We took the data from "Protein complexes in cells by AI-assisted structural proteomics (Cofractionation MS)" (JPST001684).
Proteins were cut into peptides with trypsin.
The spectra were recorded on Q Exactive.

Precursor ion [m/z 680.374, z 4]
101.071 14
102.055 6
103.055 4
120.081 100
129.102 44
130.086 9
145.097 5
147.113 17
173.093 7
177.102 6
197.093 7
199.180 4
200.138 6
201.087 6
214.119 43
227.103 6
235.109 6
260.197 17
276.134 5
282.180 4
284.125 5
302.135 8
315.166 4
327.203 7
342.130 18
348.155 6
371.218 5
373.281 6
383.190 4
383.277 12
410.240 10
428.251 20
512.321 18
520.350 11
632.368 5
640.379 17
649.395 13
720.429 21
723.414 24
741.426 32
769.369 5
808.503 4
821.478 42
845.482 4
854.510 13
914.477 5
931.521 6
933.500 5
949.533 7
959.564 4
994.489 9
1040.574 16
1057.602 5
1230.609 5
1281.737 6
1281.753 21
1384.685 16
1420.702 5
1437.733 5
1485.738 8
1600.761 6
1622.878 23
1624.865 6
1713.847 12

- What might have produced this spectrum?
    RIIEQTIGEKLPEDFQTAEFLLK, almost certain

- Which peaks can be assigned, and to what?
  147.11 → y(1)
260.20 → y(2)
373.28 → y(3)
520.35 → y(4)
649.40 → y(5)
720.43 → y(6)
821.48 → y(7)
949.53 → y(8)
1437.73 → y(12)
383.28 → b(3)
512.32 → b(4)
640.38 → b(5)
741.43 → b(6)
371.22 → b(6)++
854.51 → b(7)
1040.57 → b(9)
1281.75 → b(11)
1622.88 → b(14)
129.10 → y(1)-H2O
130.09 → y(1)-NH3
632.37 → y(5)-NH3
931.52 → y(8)-H2O
1420.70 → y(12)-NH3
723.41 → b(6)-H2O
145.10 → TA-CO internal
173.09 → TA internal
201.09 → AE internal
227.10 → PE internal
276.13 → FQ internal
284.13 → TAE-H2O internal
302.14 → TAE internal
315.17 → GEK internal
342.13 → PED internal
348.16 → AEF internal
428.25 → IGEK internal
101.07 → imm(Q)
102.06 → imm(E)
120.08 → imm(F)